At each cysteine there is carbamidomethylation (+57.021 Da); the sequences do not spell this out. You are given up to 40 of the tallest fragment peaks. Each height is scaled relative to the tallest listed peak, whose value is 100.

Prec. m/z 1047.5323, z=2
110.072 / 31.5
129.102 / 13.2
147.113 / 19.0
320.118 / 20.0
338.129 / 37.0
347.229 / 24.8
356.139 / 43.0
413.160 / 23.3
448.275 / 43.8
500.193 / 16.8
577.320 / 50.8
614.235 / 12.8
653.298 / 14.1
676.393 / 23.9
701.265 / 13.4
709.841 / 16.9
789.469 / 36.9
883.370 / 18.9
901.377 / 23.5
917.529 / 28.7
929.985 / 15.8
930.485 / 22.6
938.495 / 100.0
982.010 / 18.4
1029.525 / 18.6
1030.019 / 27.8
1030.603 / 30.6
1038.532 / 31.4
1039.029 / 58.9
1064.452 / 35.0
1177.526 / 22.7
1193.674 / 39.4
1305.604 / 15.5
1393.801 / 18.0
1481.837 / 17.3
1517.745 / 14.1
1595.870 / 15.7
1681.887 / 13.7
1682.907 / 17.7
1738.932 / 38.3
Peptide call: MSHGSNSSLYLQLVETSLK (prob. 0.99)
PTMs: none
Calculated monoisotopic mass: 2093.0463 Da
Precursor error: +1.8 ppm
Matched intensity: 89%
Bond coverage: 16 of 18
Protein: Serine/threonine-protein kinase PDIK1L (PDIK1L, Q8N165)
Fragment matches: 110.072 immonium H, 129.102 y1-H2O, 147.113 y1, 338.129 b3-H2O, 347.229 y3, 356.139 b3, 413.160 b4, 448.275 y4, 500.193 b5, 577.320 y5, 614.235 b6, 653.298 b12++, 676.393 y6, 701.265 b7, 709.841 b13++, 789.469 y7, 883.370 b9-H2O, 901.377 b9, 917.529 y8, 929.985 y17-NH3++, 930.485 y17-NH3++ isotope, 938.495 y17++, 982.010 y18++, 1030.603 y9, 1038.532 precursor-H2O++, 1039.029 precursor-NH3++, 1064.452 b10, 1177.526 b11, 1193.674 y10, 1305.604 b12, 1393.801 y12, 1517.745 b14, 1681.887 y15, 1738.932 y16

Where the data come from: Species: Homo sapiens. Cleavage enzyme: trypsin. Note that fragmentation was by HCD.